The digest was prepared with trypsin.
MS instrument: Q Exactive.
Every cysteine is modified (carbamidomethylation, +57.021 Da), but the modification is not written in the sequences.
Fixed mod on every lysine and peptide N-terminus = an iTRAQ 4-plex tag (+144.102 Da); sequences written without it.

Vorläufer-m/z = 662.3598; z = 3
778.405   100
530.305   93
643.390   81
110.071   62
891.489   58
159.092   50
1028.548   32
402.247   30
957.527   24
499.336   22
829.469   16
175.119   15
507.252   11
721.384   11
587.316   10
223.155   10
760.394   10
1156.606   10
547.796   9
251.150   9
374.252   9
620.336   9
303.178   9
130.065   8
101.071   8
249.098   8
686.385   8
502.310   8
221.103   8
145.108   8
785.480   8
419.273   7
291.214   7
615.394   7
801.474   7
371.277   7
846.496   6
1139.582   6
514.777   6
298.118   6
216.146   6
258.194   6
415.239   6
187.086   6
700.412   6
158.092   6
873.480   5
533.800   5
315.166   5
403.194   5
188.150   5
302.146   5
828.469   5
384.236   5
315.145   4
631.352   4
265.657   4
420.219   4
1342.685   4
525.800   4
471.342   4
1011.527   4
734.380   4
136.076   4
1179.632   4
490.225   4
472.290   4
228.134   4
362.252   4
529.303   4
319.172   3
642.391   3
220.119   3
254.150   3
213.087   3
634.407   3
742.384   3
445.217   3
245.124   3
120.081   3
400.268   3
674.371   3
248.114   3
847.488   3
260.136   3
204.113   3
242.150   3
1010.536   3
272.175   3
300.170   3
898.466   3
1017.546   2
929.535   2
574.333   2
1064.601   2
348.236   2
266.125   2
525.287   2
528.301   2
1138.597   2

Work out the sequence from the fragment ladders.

The precursor ion at m/z 662.3598 carries charge 3+, so its neutral mass is 1984.058 Da.

y series | from C-terminus | start H2O + H+ (19.018):
y1 175.119: +156.101 = R
y3 319.172: +144.053 = perhaps G + S (order unknown)
y4 420.219: +101.047 = T
y5 507.252: +87.033 = S
y6 620.336: +113.084 = L/I
y7 721.384: +101.048 = T
y8 778.405: +57.021 = G
y9 891.489: +113.084 = L/I
y10 1028.548: +137.059 = H
y11 1156.606: +128.058 = Q
y12 1342.685: +186.079 = W
Last y ion to whole peptide (MH+): 642.38 = an open gap

Beginning at a proton (1.007), read the b ions from the N-terminus:
b1 216.146: +215.139 = A with the terminal +144.10
b2 303.178: +87.032 = S
b3 402.247: +99.069 = V
b4 530.305: +128.058 = Q
b5 643.390: +113.085 = L/I
b6 829.469: +186.079 = W
b7 957.527: +128.058 = Q

Together the steps give ASVQLWQHLGTLST<gap 144.053>R, with each open stretch written as its mass. Mass does not tell L from I, so L stands for either.

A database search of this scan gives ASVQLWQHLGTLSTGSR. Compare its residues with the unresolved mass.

GS accounts for the 144.053 gap (calc. 144.053).
Its calculated mass is 1984.061 Da, and the precursor gives 1984.058.

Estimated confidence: 99%
Ions assigned: 175.119: y1+, 319.172: y3+, 420.219: y4+, 507.252: y5+, 620.336: y6+, 721.384: y7+, 778.405: y8+, 891.489: y9+, 1028.548: y10+, 514.777: y10++, 1156.606: y11+, 1342.685: y12+, 216.146: b1+, 303.178: b2+, 402.247: b3+, 530.305: b4+, 643.390: b5+, 829.469: b6+, 957.527: b7+, 547.796: b8++, 158.092: y1-NH3+, 245.124: y2-NH3+, 302.146: y3-NH3+, 403.194: y4-NH3+, 490.225: y5-NH3+, 760.394: y8-H2O+, 873.480: y9-H2O+, 1010.536: y10-H2O+, 1011.527: y10-NH3+, 1138.597: y11-H2O+, 1139.582: y11-NH3+, 384.236: b3-H2O+, 674.371: b11-H2O++, 188.150: a1+, 374.252: a3+, 502.310: a4+, 615.394: a5+, 801.474: a6+, 929.535: a7+, 223.155: internal HL-CO, 228.134: internal VQ, 242.150: internal QL, 251.150: internal HL, 266.125: internal QH, 272.175: internal LW-CO, 300.170: internal LW, 315.145: internal WQ, 315.166: internal SVQ, 101.071: imm Q, 110.071: imm H, 159.092: imm W, 145.108: tag ion